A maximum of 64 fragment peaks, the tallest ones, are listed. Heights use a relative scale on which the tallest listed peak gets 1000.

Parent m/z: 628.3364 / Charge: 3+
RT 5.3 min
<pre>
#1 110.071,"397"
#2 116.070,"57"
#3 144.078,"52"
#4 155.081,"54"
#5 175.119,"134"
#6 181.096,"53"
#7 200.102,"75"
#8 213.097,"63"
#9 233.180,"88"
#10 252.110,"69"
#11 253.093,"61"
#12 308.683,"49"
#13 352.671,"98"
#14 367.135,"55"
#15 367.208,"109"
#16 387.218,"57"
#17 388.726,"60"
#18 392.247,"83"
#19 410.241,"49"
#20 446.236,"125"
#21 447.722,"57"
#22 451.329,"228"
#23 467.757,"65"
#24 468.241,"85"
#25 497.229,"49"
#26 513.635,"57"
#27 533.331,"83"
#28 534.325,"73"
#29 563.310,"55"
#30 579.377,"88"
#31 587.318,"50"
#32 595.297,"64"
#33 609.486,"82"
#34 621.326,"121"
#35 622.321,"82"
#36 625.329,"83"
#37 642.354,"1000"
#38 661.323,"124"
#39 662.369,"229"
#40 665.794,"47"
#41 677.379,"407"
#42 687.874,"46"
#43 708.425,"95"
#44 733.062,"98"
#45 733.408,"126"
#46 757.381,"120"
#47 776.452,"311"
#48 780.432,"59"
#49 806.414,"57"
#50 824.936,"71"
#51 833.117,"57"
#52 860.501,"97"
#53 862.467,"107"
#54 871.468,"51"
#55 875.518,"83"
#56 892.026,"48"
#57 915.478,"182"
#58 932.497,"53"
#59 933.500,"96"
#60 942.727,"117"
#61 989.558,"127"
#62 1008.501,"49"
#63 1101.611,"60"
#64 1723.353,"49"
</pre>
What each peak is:
Imm-H 110.071
y1 175.119
int. NH 252.110
int. HD 253.093
int. NHD 367.135
b1 392.247
y4 446.236
y8++ 447.722
y11-NH3++ 595.297
b9++ 621.326
y6-NH3 625.329
y6 642.354
y12++ 661.323
b4 677.379
y7 757.381
b5 776.452
b6 875.518
b7 989.558
y9 1008.501
Proposed peptides:
1) [+304.2071]-SIGDVVNHDPVVGDR | 99%
Modified residues: a TMTpro tag on the N-terminus
Precursor mass error: +0.2 ppm
Matched intensity: 49%
Termini: one end was not made by the enzyme
Residues the ladder does not order: I2-G3, P10-V11, V12-D14

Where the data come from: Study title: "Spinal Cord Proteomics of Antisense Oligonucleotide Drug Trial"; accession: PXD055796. The sample analysed here came from Homo sapiens. Sample conditions: run type: fraction series; material: spinal cord tissue; extract: high-pH reversed-phase peptide fraction; fraction: 56. Proteolytic enzyme: trypsin. Instrument and fragmentation method: Orbitrap Astral, HCD.